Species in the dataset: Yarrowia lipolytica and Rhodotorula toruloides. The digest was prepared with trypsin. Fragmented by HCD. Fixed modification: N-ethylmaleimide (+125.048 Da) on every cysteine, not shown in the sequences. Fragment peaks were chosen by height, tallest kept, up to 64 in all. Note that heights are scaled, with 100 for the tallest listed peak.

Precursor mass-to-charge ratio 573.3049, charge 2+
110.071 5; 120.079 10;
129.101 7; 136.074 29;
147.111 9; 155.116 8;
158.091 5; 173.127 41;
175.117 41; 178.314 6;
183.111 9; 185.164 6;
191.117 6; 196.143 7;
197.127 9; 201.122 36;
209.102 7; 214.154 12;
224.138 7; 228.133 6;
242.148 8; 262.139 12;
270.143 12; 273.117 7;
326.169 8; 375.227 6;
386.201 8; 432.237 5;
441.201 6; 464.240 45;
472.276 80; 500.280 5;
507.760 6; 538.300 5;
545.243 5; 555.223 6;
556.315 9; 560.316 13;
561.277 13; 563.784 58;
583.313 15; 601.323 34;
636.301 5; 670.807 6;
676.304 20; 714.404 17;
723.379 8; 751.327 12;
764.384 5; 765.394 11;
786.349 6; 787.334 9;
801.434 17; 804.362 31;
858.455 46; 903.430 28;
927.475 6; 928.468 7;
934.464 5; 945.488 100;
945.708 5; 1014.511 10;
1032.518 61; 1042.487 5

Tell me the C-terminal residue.
K (lysine).

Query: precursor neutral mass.
Multiplying (m/z − 1.00728) by 2 gives a neutral mass of 1144.595 Da.

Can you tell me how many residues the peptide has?
It has 11 residues.

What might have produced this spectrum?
{"LSSGSLEPLDK": "firm, 99%"}

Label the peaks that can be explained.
{"129.101": "y1-H2O", "147.111": "y1", "173.127": "a2", "183.111": "b2-H2O", "201.122": "b2", "262.139": "y2", "270.143": "b3-H2O", "326.169": "int PLD", "375.227": "y3", "464.240": "y9-H2O++", "472.276": "y4", "507.760": "y10-H2O++", "583.313": "y5-H2O", "601.323": "y5", "714.404": "y6", "801.434": "y7", "858.455": "y8", "927.475": "y9-H2O", "928.468": "y9-NH3", "945.488": "y9", "1014.511": "y10-H2O", "1032.518": "y10"}
Another precursor seems to contribute: QLVQDEWAR, 2+, precursor 572.79. Ions: y1 175.117, b2 242.148, y3 432.237, y4 561.277, y5 676.304, y6 804.362, y7 903.430